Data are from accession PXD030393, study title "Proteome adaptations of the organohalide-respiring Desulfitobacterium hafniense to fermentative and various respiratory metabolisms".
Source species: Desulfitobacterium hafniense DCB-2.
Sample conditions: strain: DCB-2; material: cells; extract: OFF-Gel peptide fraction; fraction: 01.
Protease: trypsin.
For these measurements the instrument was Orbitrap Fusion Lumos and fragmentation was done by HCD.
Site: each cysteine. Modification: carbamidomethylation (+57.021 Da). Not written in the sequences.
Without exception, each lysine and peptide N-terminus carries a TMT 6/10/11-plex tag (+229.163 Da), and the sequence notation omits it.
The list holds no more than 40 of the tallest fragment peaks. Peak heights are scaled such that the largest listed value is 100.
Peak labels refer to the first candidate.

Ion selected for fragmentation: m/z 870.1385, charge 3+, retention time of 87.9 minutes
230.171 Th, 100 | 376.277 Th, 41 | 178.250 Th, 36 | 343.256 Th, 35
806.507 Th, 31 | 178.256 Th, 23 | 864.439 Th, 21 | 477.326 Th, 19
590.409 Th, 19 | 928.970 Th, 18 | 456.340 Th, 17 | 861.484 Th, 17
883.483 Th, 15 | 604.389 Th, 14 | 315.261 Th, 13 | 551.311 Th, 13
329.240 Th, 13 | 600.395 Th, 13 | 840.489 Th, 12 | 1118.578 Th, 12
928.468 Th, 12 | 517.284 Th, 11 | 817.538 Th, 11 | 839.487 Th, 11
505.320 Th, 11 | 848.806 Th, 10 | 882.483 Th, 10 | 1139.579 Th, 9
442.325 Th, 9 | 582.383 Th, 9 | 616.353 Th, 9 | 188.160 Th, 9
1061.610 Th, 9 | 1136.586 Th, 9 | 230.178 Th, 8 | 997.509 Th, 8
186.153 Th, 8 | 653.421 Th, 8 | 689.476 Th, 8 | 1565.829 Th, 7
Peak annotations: 376.277 -> y_1; 477.326 -> y_2; 590.409 -> y_3; 689.476 -> y_4; 817.538 -> y_5; 1061.610 -> y_7; 517.284 -> b_3; 616.353 -> b_4; 848.806 -> precursor-CH4SO 3+; 230.171 -> cleaved tag
Peptide call: TGEVVREELGM[Oxidation]TEDQVLTK
ID confidence: almost certain, 99%
Mods: oxidation on M11
Elemental formula: C105[13C]8H192N26[15N]2O39S
Monoisotopic mass: 2607.3831 Da
Error: +4.0 ppm
Intensity explained: 35%
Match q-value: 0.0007
Protein's organism: Desulfitobacterium hafniense
Residues whose order the peaks leave open: T1-E3, V5-T12, E13-D14